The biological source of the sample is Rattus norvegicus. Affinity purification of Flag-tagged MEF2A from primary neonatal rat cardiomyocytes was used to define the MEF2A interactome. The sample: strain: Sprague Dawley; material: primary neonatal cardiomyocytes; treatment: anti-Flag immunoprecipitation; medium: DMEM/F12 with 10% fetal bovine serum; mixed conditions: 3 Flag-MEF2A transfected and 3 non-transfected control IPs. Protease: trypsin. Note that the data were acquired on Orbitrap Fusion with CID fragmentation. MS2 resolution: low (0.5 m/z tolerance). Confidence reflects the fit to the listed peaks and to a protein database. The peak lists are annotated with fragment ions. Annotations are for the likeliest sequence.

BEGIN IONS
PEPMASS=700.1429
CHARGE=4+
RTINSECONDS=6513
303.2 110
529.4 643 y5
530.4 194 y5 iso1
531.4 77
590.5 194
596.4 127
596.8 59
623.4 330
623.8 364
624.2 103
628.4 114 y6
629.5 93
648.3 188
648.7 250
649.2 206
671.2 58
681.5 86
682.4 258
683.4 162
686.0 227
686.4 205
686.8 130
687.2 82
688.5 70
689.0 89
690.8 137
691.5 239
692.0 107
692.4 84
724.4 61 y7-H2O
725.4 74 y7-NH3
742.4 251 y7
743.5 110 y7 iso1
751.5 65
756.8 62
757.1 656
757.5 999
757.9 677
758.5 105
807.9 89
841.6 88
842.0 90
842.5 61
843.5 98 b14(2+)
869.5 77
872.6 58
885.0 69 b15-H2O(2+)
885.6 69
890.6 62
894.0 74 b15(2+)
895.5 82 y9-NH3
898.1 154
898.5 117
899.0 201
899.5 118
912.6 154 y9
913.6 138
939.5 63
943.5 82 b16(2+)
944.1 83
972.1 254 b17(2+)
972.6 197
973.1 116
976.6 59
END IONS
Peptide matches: {"[iTRAQ8plex]-ESLSGQAATRPLVATVGLNVPASVR": 0.90}
Elemental formula: C114[13C]7H209N36[15N]O38; Calculated monoisotopic mass: 2796.5764 Da; Precursor mass error: -12.1 ppm; Intensity explained: 21%; Backbone bonds with an ion: 7 of 24; Species: Rattus norvegicus; Stretches of unproven order: E1-A14, P21-R25